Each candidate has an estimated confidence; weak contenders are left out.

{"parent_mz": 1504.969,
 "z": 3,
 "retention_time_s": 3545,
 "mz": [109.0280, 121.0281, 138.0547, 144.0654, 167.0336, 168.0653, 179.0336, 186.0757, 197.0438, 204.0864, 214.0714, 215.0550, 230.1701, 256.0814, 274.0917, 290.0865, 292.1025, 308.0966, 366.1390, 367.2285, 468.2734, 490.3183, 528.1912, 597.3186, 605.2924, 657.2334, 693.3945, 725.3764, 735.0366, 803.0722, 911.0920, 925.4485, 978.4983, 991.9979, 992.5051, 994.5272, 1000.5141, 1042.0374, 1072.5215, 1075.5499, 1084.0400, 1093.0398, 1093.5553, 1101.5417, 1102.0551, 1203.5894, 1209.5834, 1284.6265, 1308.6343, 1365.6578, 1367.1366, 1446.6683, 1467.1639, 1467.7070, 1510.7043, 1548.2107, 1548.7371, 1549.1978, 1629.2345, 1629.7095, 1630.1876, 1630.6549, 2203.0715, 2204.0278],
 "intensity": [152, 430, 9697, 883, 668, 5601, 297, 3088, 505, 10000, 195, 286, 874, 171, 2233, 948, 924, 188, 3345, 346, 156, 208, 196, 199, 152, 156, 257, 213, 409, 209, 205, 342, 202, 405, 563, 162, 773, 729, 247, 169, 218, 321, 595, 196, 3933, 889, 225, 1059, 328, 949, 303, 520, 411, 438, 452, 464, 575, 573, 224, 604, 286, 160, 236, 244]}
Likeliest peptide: (tmt)-HTEQAEFHVSDN(HexNAc4Hex5NeuAc2NeuGc1)K(tmt) selected as M+1, 90%
Chemical formula: C176[13C]8H289N29[15N]2O98
Calculated monoisotopic mass: 4510.8793 Da
Bond coverage: 9 of 12
Neutral mass: 4511.885 Da (M+1 peak)
Marked peaks: ox HexNAc at 204.0864, ox HexNAc fragment at 138.0547, ox HexNAc-2H2O at 168.0653, Y1 2+ at 1102.0551, ox HexHexNAc at 366.1390, ox HexNAc-H2O at 186.0757, ox NeuAc-H2O at 274.0917, Y3 2+ at 1284.6265, Y4 2+ at 1365.6578, ox NeuGc-H2O at 290.0865, ox NeuAc at 292.1025, Y2 2+ at 1203.5894, ox HexNAc fragment at 144.0654, tag ion at 230.1701, Y0 2+ at 1000.5141, Y5 2+ at 1446.6683, b11 at 1510.7043, Y1 3+ at 735.0366, b1 at 367.2285, b6 at 925.4485, b9 at 1308.6343, b7 at 1072.5215, Y1 at 2203.0715, b8 at 1209.5834, b4 at 725.3764, y2 at 490.3183, b3 at 597.3186, ox Hex2HexNAc at 528.1912, ox NeuGc at 308.0966, b2 at 468.2734, ox HexHexNAcNeuAc at 657.2334, b8 2+ at 605.2924

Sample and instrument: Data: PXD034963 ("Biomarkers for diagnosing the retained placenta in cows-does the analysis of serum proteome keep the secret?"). Organism of origin: Bos taurus. Experimental condition: material: serum; time: 12-24 h after calving; mixed groups: retained placenta and physiologic puerperium samples plus pooled internal standard. Protein cleavage by trypsin. Spectrometer: Q Exactive.